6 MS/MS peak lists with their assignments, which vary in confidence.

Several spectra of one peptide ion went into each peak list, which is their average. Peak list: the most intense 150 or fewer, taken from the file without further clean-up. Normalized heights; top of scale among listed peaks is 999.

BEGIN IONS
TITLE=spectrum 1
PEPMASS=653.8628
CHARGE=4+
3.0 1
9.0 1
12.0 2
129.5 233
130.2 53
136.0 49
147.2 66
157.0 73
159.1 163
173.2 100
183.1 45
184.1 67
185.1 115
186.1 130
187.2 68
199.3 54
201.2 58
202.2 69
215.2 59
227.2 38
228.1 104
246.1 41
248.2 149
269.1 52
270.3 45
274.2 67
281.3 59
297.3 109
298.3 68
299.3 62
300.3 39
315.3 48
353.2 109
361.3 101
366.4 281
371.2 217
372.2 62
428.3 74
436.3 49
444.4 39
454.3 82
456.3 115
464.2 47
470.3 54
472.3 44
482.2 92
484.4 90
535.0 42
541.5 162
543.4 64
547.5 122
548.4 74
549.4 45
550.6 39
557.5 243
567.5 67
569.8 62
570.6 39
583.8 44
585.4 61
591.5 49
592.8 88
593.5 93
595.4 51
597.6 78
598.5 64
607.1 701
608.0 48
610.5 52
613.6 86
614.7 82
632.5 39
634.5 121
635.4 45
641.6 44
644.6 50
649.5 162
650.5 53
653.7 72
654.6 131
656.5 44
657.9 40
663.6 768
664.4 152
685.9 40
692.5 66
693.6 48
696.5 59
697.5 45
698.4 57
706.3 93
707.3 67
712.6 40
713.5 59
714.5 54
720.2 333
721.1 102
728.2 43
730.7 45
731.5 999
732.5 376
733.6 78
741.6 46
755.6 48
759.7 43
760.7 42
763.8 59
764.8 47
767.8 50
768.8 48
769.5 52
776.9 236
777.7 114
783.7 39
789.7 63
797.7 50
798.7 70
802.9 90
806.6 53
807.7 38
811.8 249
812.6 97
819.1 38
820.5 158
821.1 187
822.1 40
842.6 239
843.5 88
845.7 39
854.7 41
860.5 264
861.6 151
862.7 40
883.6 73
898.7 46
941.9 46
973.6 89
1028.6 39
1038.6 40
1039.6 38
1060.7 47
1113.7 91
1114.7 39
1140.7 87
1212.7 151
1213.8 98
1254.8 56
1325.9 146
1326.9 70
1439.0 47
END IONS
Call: GKLEEIGRTEVILNSLEPSWITK, 99%
Modified residues: none
Order not shown by the fragments: G1-K2, L3-E4, I6-R8, T9-E10
Matched peaks:
147.2: y1
248.2: y2
361.3: y3
547.5: y4
634.5: y5
731.5: y6
366.4: y6++
860.5: y7
973.6: y8
1060.7: y9
644.6: y11++
1028.6: y18++
186.1: b2
428.3: b4
883.6: b8
1113.7: b10
1212.7: b11
607.1: b11++
1325.9: b12
663.6: b12++
1439.0: b13
720.2: b13++
776.9: b14++
820.5: b15++
713.5: y6-H2O
842.6: y7-H2O
281.3: b3-H2O
811.8: b15-H2O++
557.5: b5 or b10++
649.5: parent-H2O++++
159.1: W immonium
635.4: y5 isotope
732.5: y6 isotope
843.5: y7-H2O isotope
861.6: y7 isotope
1114.7: b10 isotope
1213.8: b11 isotope
1326.9: b12 isotope

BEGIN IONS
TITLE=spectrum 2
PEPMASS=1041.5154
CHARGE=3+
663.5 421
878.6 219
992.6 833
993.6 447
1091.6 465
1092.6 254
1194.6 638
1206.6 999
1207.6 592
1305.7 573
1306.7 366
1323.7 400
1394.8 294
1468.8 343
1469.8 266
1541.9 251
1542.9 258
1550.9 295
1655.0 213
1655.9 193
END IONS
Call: FEELAQTHPEVLFLYVDVDDVQSVSSR, 90%
Modified residues: none
Order not shown by the fragments: F1-L12, D19-V21, Q22-R27
Matched peaks:
663.5: y6
992.6: y9
1091.6: y10
1206.6: y11
1305.7: y12
1468.8: y13
1394.8: b12
1541.9: b13
1655.0: b14
993.6: y9 isotope
1092.6: y10 isotope
1207.6: y11 isotope
1306.7: y12 isotope
1469.8: y13 isotope
1542.9: b13 isotope
1655.9: b14 isotope

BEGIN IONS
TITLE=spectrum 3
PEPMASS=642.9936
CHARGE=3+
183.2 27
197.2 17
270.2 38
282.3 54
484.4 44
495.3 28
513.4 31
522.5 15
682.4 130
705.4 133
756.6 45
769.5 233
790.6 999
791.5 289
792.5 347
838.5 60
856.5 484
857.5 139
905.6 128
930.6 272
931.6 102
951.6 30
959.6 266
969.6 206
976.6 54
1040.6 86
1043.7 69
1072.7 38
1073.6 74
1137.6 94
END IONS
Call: IREIFMPALSSTM(+15.99)TEGK, 90%
Modified residues: oxidation on M13
Order not shown by the fragments: I1-R2, E3-M6, T12-K17
Matched peaks:
682.4: y6
769.5: y7
856.5: y8
969.6: y9
1040.6: y10
1137.6: y11
270.2: b2
790.6: b6
838.5: y8-H2O
951.6: y9-H2O
495.3: b4-NH3
484.4: a4
930.6: a8
1043.7: a9
791.5: b6 isotope
857.5: y8 isotope

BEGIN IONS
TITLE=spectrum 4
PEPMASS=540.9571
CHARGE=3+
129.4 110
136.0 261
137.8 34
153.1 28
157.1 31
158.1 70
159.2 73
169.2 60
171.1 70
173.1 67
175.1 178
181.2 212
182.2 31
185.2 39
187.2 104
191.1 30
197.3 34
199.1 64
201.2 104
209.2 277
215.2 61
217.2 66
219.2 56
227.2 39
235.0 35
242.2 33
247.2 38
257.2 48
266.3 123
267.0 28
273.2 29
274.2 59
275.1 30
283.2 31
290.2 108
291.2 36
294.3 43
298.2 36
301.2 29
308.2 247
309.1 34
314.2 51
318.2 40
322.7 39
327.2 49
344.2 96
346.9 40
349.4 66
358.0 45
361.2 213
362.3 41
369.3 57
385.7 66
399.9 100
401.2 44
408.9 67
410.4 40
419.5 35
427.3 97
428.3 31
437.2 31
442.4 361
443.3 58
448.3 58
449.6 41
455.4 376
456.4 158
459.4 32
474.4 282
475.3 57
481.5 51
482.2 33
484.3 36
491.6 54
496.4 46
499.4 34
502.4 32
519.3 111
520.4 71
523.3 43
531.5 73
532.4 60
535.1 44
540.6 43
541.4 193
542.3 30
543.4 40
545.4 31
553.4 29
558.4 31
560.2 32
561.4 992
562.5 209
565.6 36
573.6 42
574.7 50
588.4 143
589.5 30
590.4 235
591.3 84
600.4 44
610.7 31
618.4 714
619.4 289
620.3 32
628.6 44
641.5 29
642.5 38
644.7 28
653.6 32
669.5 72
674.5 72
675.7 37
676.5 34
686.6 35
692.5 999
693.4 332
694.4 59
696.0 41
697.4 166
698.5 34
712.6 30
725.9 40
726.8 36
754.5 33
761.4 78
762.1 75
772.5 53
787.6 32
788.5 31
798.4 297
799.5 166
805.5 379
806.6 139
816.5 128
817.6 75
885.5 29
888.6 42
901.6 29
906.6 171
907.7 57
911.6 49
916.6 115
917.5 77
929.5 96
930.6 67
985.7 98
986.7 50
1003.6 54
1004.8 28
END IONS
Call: HAVFYPTLMSLSVR, 99%
Modified residues: none
Order not shown by the fragments: H1-A2, S12-V13
Matched peaks:
175.1: y1
361.2: y3
474.4: y4
561.4: y5
692.5: y6
805.5: y7
906.6: y8
1003.6: y9
209.2: b2
308.2: b3
455.4: b4
618.4: b5
816.5: b7
929.5: b8
344.2: y3-NH3
985.7: y9-H2O
290.2: b3-H2O
697.4: b6-H2O
798.4: b7-H2O
399.9: b7-H2O++
427.3: a4
590.4: a5
181.2: a2 or y3++
362.3: y3 isotope
475.3: y4 isotope
562.5: y5 isotope
619.4: b5 isotope
693.4: y6 isotope
698.5: b6-H2O isotope
799.5: b7-H2O isotope
806.6: y7 isotope
817.6: b7 isotope
907.7: y8 isotope
930.6: b8 isotope
986.7: y9-H2O isotope
1004.8: y9 isotope

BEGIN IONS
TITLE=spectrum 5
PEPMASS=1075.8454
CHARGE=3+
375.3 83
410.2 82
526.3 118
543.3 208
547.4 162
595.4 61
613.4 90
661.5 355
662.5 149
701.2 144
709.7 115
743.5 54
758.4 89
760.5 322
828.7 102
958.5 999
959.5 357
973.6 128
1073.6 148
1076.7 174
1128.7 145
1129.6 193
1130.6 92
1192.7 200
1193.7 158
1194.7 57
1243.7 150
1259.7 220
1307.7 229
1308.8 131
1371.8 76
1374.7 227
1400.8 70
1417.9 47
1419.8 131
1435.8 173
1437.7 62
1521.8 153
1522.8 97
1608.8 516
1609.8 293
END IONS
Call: FITSDGHNTVGSTTEGSVQDGDM(+15.99)IVNLSSIK, 90%
Modified residues: oxidation on M23
Order not shown by the fragments: F1-H7, N8-T9, V10-G11, S12-V18, G21-I24, L27-K31
Matched peaks:
547.4: y5
661.5: y6
760.5: y7
1192.7: y11
1307.7: y12
1435.8: y13
758.4: b7
973.6: b9
1129.6: b11
743.5: y7-NH3
1417.9: y13-H2O
1400.8: b14-H2O
662.5: y6 isotope
1130.6: b11 isotope
1193.7: y11 isotope
1308.8: y12 isotope

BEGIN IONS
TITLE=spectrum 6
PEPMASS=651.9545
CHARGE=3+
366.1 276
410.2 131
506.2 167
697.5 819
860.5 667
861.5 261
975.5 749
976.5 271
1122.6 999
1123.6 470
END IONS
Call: GGGPDAS(+79.97)PIFDYSGAHAVR, 60%
Matched peaks:
697.5: y7
860.5: y8
975.5: y9
1122.6: y10
366.1: b5-H2O
861.5: y8 isotope
976.5: y9 isotope
1123.6: y10 isotope

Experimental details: Organism: Zea mays. The technique used to fragment the peptides was HCD. The fragment scans are low resolution (about ±0.5 m/z).